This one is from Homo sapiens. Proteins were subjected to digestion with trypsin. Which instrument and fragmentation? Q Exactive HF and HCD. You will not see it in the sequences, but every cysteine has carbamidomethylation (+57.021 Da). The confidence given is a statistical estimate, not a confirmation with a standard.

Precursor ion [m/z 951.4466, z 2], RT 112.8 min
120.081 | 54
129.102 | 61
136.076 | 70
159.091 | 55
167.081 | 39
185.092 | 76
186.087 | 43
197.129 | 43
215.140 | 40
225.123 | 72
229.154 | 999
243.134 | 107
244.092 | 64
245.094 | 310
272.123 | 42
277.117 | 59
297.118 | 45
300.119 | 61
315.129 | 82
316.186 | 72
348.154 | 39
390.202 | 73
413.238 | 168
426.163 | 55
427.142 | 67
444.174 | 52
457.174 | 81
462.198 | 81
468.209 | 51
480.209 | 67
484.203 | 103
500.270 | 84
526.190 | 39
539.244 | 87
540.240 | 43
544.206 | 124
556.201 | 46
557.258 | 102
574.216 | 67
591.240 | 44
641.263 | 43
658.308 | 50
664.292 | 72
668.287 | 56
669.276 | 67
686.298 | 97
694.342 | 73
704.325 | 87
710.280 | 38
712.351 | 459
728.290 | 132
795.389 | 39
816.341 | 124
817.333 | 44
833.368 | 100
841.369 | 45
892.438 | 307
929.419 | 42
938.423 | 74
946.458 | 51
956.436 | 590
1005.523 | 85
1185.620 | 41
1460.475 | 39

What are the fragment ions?
229.154 = y2; 316.186 = y3; 413.238 = y4; 500.270 = y5; 712.351 = y7; 956.436 = y9; 243.134 = b2; 557.258 = b5; 686.298 = b6; 833.368 = b7; 946.458 = b8; 694.342 = y7-H2O; 795.389 = y8-CH4SO; 841.369 = y8-H2O; 892.438 = y9-CH4SO; 938.423 = y9-H2O; 1005.523 = y10-CH4SO; 225.123 = b2-H2O; 468.209 = b4-H2O; 539.244 = b5-H2O; 668.287 = b6-H2O; 669.276 = b6-NH3; 816.341 = b7-NH3; 929.419 = b8-NH3; 215.140 = a2; 167.081 = int. SP-H2O; 185.092 = int. SP; 186.087 = int. NA; 244.092 = int. EN; 245.094 = int. PM(+15.99); 272.123 = int. SPS; 277.117 = int. EF; 297.118 = int. ENA-H2O; 300.119 = int. PDS; 315.129 = int. ENA; 348.154 = int. AEF; 390.202 = int. EFI; 444.174 = int. ENAE; 457.174 = int. PM(+15.99)PD; 462.198 = int. NAEF; 484.203 = int. PDSPS; 544.206 = int. PM(+15.99)PDS; 641.263 = int. PM(+15.99)PDSP; 120.081 = F immonium

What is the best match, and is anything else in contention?
#1 ELENAEFIPM(+15.99)PDSPSPL	secure

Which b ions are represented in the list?
b2, b5, b6, b7 and b8.

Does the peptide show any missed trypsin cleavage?
No missed sites.

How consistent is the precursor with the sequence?
The calculated value is m/z 951.4455, and the resulting error is +1.2 ppm.